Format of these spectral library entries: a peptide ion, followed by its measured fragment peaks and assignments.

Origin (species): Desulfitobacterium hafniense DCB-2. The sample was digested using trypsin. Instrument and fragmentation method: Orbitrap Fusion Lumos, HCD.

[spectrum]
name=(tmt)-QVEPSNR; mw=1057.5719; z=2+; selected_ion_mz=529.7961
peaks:
Masse 112.0875 Int. 17 R-NH3 immonium
Masse 115.0872 Int. 15
Masse 116.0712 Int. 32
Masse 136.0764 Int. 97
Masse 158.0931 Int. 55 y1-NH3
Masse 175.1198 Int. 171 y1
Masse 178.2531 Int. 70
Masse 185.0930 Int. 14
Masse 206.0934 Int. 25
Masse 230.1713 Int. 86 tag ion
Masse 233.0934 Int. 13
Masse 250.1200 Int. 13
Masse 272.1366 Int. 14 y2-NH3
Masse 285.2131 Int. 13
Masse 313.2089 Int. 26
Masse 321.1573 Int. 32
Masse 330.2359 Int. 32 a1
Masse 338.1842 Int. 24
Masse 358.2308 Int. 42 b1
Masse 388.2415 Int. 44
Masse 414.2580 Int. 14
Masse 418.1750 Int. 14
Masse 435.2008 Int. 32
Masse 439.1968 Int. 15
Masse 442.2526 Int. 49
Masse 452.2275 Int. 47
Masse 454.7457 Int. 203
Masse 456.2226 Int. 28 y4-NH3
Masse 457.2997 Int. 39 b2
Masse 459.7264 Int. 11
Masse 468.7618 Int. 23
Masse 473.2489 Int. 85 y4
Masse 475.7513 Int. 31
Masse 488.7583 Int. 14
Masse 493.2444 Int. 16
Masse 497.7643 Int. 1000
Masse 507.2315 Int. 12
Masse 515.3067 Int. 13
Masse 522.2523 Int. 34
Masse 525.2907 Int. 15
Masse 536.2490 Int. 15
Masse 543.3013 Int. 48
Masse 553.2758 Int. 60
Masse 561.2440 Int. 28
Masse 586.3431 Int. 91 b3
Masse 629.3490 Int. 30
Masse 639.3317 Int. 16
Masse 657.3440 Int. 123
Masse 682.3190 Int. 48
Masse 701.3607 Int. 17 y6
Masse 721.3419 Int. 20
Masse 765.3564 Int. 40
Masse 792.4129 Int. 36
Masse 819.3683 Int. 21
Masse 820.4067 Int. 32
Masse 822.3777 Int. 23
Masse 836.3936 Int. 98
Masse 837.3937 Int. 158
Masse 839.4038 Int. 96
Masse 840.4014 Int. 138
Masse 886.4413 Int. 14
Masse 900.4573 Int. 20
Masse 901.3947 Int. 12
Masse 903.4677 Int. 79
How sure: fairly confident, 85%

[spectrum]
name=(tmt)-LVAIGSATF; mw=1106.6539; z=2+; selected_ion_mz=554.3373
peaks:
Masse 110.0717 Int. 95
Masse 113.0601 Int. 43
Masse 116.0713 Int. 43
Masse 120.0813 Int. 311 F immonium
Masse 133.0865 Int. 118
Masse 136.0763 Int. 301
Masse 145.6817 Int. 47
Masse 165.0556 Int. 64
Masse 166.0870 Int. 345 y1
Masse 173.0927 Int. 100 internal AT
Masse 174.1215 Int. 40
Masse 178.2525 Int. 1000
Masse 182.0819 Int. 182
Masse 193.0978 Int. 64
Masse 193.2350 Int. 50
Masse 221.1291 Int. 78
Masse 230.1712 Int. 378 tag ion
Masse 249.1243 Int. 60 y2-H2O
Masse 257.1758 Int. 43
Masse 267.1350 Int. 151 y2
Masse 270.7273 Int. 48
Masse 277.1189 Int. 69
Masse 297.3121 Int. 53
Masse 301.2091 Int. 150
Masse 313.7273 Int. 47
Masse 315.2606 Int. 78 a1
Masse 315.5175 Int. 44
Masse 320.1609 Int. 53 y3-H2O
Masse 323.9563 Int. 43
Masse 343.2559 Int. 311 b1
Masse 349.2450 Int. 56
Masse 368.1523 Int. 58
Masse 376.2792 Int. 58
Masse 377.2410 Int. 59
Masse 386.2967 Int. 46
Masse 403.0081 Int. 48
Masse 412.3384 Int. 43
Masse 414.2935 Int. 146
Masse 414.3298 Int. 50 a2
Masse 421.1380 Int. 44
Masse 430.2878 Int. 58
Masse 442.3251 Int. 429 b2
Masse 457.4594 Int. 49
Masse 474.2610 Int. 122
Masse 476.3081 Int. 56
Masse 500.3032 Int. 49
Masse 506.3200 Int. 42
Masse 513.3625 Int. 870 b3
Masse 551.0248 Int. 43
Masse 598.3801 Int. 105
Masse 598.4516 Int. 54 a4
Masse 602.3693 Int. 47
Masse 626.4464 Int. 324 b4
Masse 650.3574 Int. 99
Masse 651.3605 Int. 130
Masse 652.3575 Int. 150
Masse 683.4685 Int. 358 b5
Masse 725.3564 Int. 68
Masse 752.4904 Int. 253 b6-H2O
Masse 770.5013 Int. 343 b6
Masse 824.4283 Int. 59
Masse 841.5360 Int. 59 b7
Masse 852.4212 Int. 117
Masse 909.4400 Int. 81
How sure: confident, 99%